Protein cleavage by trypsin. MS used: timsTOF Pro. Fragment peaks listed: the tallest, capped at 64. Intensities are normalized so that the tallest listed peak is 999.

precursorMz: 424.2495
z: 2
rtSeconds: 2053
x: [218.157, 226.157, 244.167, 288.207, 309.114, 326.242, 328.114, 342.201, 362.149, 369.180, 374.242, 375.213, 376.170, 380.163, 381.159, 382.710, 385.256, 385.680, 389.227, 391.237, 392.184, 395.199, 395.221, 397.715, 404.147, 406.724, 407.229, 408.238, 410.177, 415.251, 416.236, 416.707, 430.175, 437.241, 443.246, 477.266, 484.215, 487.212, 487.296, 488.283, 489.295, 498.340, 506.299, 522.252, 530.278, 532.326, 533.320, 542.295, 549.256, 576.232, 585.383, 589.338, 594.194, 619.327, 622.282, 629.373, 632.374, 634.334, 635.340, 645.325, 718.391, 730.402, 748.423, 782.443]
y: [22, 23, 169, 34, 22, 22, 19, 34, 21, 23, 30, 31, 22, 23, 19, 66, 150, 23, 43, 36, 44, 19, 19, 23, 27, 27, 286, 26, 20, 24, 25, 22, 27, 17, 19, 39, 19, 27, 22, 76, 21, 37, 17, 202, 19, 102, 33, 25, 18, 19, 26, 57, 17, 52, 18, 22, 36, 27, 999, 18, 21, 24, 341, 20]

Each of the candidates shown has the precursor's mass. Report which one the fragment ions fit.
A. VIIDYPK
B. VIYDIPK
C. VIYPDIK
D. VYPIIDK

VIIDYPK (A). Compare the matched b and y ions: 6 for A, 3 for B, 2 for C and 1 for D.

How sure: 99%
Matched peaks: y2-H2O+ at 226.157; y2+ at 244.167; b3+ at 326.242; internal IID at 342.201; internal IDY at 392.184; y3+ at 407.229; p-H2O++ at 415.251; y4+ at 522.252; y5+ at 635.340; y6-H2O+ at 730.402; y6+ at 748.423